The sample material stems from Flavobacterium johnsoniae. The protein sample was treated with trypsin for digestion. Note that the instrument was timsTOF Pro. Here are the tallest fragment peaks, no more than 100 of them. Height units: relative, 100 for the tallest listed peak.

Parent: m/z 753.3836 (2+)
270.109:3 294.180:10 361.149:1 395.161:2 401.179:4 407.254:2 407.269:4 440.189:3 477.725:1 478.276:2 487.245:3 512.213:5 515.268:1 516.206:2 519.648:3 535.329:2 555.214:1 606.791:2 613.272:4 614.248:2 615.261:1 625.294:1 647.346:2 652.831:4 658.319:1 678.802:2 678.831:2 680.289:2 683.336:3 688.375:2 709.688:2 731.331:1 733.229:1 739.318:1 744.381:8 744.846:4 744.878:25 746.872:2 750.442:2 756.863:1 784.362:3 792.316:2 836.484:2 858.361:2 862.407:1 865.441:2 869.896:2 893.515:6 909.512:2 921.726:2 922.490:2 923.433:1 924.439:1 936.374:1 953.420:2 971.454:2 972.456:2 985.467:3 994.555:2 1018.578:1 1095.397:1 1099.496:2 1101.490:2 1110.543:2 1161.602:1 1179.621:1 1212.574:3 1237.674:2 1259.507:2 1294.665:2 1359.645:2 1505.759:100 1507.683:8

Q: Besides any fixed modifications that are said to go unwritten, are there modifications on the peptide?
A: No modifications to list.

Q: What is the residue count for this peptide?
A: 15 residues.

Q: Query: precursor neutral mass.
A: 1504.753 Da, where the mass equals 2 times (m/z − 1.00728).

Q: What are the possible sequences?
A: PDGGGQTGSTLQIFK
Certainty: secure, 99%

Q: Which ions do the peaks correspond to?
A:
| m/z | ion |
|---|---|
| 294.180 | y2 |
| 407.269 | y3 |
| 535.329 | y4 |
| 836.484 | y7 |
| 893.515 | y8 |
| 994.555 | y9 |
| 1179.621 | y11 |
| 647.346 | y13(2+) |
| 270.109 | b3 |
| 512.213 | b6 |
| 858.361 | b10 |
| 971.454 | b11 |
| 1099.496 | b12 |
| 1212.574 | b13 |
| 1359.645 | b14 |
| 953.420 | b11-H2O |
| 744.381 | p-H2O(2+) |
| 744.878 | p-NH3(2+) |
| 1505.759 | p |

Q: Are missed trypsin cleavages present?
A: No missed cleavages.

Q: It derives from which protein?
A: SusC-like TonB-dependent receptor (Fjoh_3127, A5FF77), residues 792 to 806.